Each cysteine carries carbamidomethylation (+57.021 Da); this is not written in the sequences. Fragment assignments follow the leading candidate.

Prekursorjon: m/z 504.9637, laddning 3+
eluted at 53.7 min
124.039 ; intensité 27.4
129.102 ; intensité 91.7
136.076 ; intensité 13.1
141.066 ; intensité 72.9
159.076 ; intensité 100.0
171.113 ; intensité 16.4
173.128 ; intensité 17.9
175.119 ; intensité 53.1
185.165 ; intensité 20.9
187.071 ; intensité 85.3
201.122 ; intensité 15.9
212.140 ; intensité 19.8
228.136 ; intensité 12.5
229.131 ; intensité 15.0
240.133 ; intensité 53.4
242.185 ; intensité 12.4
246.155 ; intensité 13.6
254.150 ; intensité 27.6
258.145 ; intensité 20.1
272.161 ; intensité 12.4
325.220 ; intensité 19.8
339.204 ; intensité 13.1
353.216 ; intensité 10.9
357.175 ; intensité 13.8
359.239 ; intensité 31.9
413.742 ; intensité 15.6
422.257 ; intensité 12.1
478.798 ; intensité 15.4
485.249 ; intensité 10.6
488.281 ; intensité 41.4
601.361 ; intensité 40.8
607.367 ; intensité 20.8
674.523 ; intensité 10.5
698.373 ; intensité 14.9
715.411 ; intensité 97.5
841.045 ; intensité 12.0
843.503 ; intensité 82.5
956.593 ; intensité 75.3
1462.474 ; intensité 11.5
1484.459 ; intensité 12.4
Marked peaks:
ion	m/z
a2	159.076
internal LG	171.113
internal TV-CO	173.128
y1	175.119
b2	187.071
internal TV	201.122
internal NL	228.136
y2-NH3	229.131
internal GTV-H2O	240.133
internal LK	242.185
y2	246.155
internal GTV	258.145
a3	272.161
b4	357.175
y3	359.239
y7-NH3++	413.742
y7++	422.257
y8++	478.798
y4	488.281
y5	601.361
y11++	607.367
y6-NH3	698.373
y6	715.411
y7	843.503
y8	956.593
Putative peptide: GELGTVLKNLELAR, confident
PTMs: none; Formula: C66H117N19O21; Monoisotopic mass: 1511.8671 Da; Mass error: +1.4 ppm; Share of listed intensity explained: 70%; Bond coverage: 11 of 13; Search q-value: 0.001; Cleavage: one end was not made by the enzyme; Order not fixed by the main ion series: G1-E2, T5-V6

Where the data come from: Source organism: Rattus rattus. Bone decalcified in 10% formic acid; the insoluble pellet was extracted with guanidine hydrochloride, buffer-exchanged, reduced, alkylated, trypsin-digested and C18-desalted; nanoLC-MS/MS on a Q Exactive Plus with a top-10 DDA method. The sample: material: limb bone; extract: acid-insoluble guanidine hydrochloride extract. Digestion: trypsin.